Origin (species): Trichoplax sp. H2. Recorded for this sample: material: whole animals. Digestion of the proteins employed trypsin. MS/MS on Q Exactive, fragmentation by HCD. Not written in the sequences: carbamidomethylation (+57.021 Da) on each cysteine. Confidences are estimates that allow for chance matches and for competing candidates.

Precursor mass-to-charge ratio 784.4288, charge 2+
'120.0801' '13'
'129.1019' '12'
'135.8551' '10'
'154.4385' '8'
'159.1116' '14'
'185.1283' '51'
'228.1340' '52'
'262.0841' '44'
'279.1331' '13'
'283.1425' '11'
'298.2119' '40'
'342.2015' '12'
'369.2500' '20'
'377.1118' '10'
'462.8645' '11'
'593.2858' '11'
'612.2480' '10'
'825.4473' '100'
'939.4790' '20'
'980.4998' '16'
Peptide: AILALM(ox)NPPAVQDAK (good, 90%)
PTMs: oxidation on M6; Molecular formula: C69H118N18O21S; Bonds covered: 5 of 14; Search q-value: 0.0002; Measured neutral mass: 1566.843 Da; Stretches of unproven order: A1-I2, L5-M6, P8-K15
Fragment matches: y8 at 825.4473; internal-VQ at 228.1340; b2 at 185.1283; internal-M(ox)N at 262.0841; b3 at 298.2119; b4 at 369.2500; y9 at 939.4790; y1-H2O at 129.1019